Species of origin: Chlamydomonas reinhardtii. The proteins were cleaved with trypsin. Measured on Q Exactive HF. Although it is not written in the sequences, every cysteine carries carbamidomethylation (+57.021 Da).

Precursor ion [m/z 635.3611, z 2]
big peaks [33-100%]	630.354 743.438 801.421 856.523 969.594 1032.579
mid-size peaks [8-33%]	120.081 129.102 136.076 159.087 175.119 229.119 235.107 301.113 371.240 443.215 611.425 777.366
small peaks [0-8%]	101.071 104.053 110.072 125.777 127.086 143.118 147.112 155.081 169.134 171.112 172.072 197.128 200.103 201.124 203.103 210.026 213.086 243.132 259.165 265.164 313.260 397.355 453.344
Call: NGELLLLENVR
Estimated confidence: very high
Next best: none
PTMs: none | Monoisotopic mass: 1268.7089 Da | Precursor mass error: -0.9 ppm | Share of listed intensity explained: 43% | Backbone bonds with an ion: 6 of 10 | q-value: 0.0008 | Organism: Chlamydomonas reinhardtii | Precursor neutral mass: 1268.708 Da | Residues whose order the peaks leave open: N1-G2, L7-V10
Labelled peaks: 175.12 (y1), 630.35 (y5), 743.44 (y6), 856.52 (y7), 172.07 (b2), 301.11 (b3), 243.13 (internal EL), 453.34 (internal LLLL)